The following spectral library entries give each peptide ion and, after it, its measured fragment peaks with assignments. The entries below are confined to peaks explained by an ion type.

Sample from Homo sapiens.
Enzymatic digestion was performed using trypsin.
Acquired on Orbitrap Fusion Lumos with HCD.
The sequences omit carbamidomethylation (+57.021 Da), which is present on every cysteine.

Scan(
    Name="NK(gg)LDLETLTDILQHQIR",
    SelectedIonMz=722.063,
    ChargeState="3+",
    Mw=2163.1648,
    ms2=[(357.188,51,"b2"),(553.319,38,"y4"),(716.385,40,"precursor-NH3³⁺"),(733.905,63,"y12²⁺"),(794.461,89,"y6"),(847.952,83,"y14²⁺"),(848.461,100,"y14²⁺ isotope"),(904.485,40,"y15²⁺"),(907.549,34,"y7"),(1022.566,59,"y8"),(1123.622,45,"y9")]
)
Probability correct: 99%

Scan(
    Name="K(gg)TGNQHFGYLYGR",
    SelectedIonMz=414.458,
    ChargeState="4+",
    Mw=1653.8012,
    ms2=[(136.075,68,"imm Y"),(158.092,8,"y1-NH3"),(175.118,26,"y1"),(198.105,8,"y3²⁺"),(215.113,8,"y2-NH3"),(232.140,52,"y2"),(378.177,8,"y3-NH3"),(390.691,10,"b6²⁺"),(395.204,100,"y3"),(464.226,8,"b7²⁺"),(484.224,5,"b8-NH3²⁺"),(492.737,19,"b8²⁺"),(508.287,13,"y4"),(643.318,7,"b5"),(875.438,5,"y7")]
)
Probability correct: 99%

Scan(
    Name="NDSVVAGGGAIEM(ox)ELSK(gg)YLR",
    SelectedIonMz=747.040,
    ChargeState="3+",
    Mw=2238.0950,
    ms2=[(175.120,24,"y1"),(202.083,20,"a2"),(230.077,76,"b2"),(299.099,100,"b3-H2O"),(317.109,45,"b3"),(398.168,78,"b4-H2O"),(451.269,36,"y3"),(693.413,26,"y4"),(780.436,45,"y5"),(818.901,26,"y14-NH3²⁺"),(862.936,61,"y15²⁺"),(912.472,41,"y16²⁺"),(1022.569,48,"y7"),(1234.642,37,"y9-CH4SO"),(1235.638,39,"y9-CH4SO isotope"),(1298.649,98,"y9")]
)
Probability correct: 99%

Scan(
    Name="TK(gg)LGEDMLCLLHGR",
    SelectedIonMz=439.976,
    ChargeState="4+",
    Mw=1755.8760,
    ms2=[(175.119,15,"y1"),(232.140,38,"y2"),(246.128,25,"int LC-CO"),(274.122,32,"int LC"),(300.158,11,"int LGE"),(302.098,13,"int GED"),(344.193,26,"b2"),(369.199,81,"y3"),(378.202,48,"y6²⁺"),(434.745,46,"y7²⁺"),(457.279,21,"b3"),(482.284,97,"y4"),(557.780,14,"y9²⁺"),(595.369,72,"y5"),(613.289,19,"y10-H2O²⁺"),(650.810,14,"y11²⁺"),(755.399,100,"y6"),(758.369,15,"b6"),(868.485,24,"y7")]
)
Probability correct: 99%